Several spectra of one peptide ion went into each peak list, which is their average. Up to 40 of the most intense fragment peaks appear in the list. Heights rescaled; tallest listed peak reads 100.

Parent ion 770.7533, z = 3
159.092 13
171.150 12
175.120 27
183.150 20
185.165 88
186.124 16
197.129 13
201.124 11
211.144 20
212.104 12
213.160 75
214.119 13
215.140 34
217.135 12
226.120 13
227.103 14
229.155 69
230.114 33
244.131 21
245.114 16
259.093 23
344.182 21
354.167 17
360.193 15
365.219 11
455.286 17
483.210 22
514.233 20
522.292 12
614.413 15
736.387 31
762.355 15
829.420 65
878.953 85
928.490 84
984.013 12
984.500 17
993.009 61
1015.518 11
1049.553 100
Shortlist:
  LVLEVVDAGIEEWGADRIGIR (99%)
Formula: C103H168N28O32
Intensity explained: 62%
Backbone bonds with an ion: 10 of 20
From protein: N-ethylmaleimide reductase (nemA, P77258)
Peaks accounted for: 1049.553 (y19++), 185.165 (a2), 878.953 (y16++), 928.490 (y17++), 213.160 (b2), 829.420 (y15++), 993.009 (y18++), 736.387 (y13++), 175.120 (y1), 259.093 (internal-EE), 984.500 (y18-NH3++), 455.286 (b4), 614.413 (y5), 159.092 (imm. W), 522.292 (y9++), 984.013 (y18-H2O++), 365.219 (y6++)

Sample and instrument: Sample: Escherichia coli. Peptides were fragmented with HCD.